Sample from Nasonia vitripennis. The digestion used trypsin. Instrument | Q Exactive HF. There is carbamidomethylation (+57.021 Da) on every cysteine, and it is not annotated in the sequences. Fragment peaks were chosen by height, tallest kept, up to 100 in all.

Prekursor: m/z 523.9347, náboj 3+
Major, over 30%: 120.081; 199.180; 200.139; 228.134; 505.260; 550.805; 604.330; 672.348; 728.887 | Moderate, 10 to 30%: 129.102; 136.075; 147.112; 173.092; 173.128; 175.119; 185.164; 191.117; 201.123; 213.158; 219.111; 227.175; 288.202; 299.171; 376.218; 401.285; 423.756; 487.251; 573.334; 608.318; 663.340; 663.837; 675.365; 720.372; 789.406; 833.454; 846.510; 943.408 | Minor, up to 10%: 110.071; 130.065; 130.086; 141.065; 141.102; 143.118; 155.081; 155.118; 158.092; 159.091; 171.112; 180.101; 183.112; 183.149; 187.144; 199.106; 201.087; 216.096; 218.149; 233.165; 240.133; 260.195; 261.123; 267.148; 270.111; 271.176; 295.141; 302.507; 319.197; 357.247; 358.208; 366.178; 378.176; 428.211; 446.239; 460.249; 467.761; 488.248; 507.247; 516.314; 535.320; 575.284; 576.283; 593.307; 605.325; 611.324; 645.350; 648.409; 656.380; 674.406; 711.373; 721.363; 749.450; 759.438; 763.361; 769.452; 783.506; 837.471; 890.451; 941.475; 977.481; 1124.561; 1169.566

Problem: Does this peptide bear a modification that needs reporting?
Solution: No, none.

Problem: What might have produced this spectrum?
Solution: NLAFFSTNAVEGTAK (99%)

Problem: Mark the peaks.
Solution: 120.081 (immonium F); 129.102 (y1-H2O); 130.086 (y1-NH3); 147.112 (y1); 180.101 (y4-NH3++); 200.139 (a2); 201.123 (y2-NH3); 218.149 (y2); 228.134 (b2); 271.176 (a3); 299.171 (b3); 319.197 (y3); 358.208 (y4-H2O); 366.178 (int. AFF); 376.218 (y4); 446.239 (b4); 487.251 (y5-H2O); 505.260 (y5); 576.283 (b5-NH3); 593.307 (b5); 604.330 (y6); 675.365 (y7); 789.406 (y8); 890.451 (y9); 977.481 (y10); 1124.561 (y11)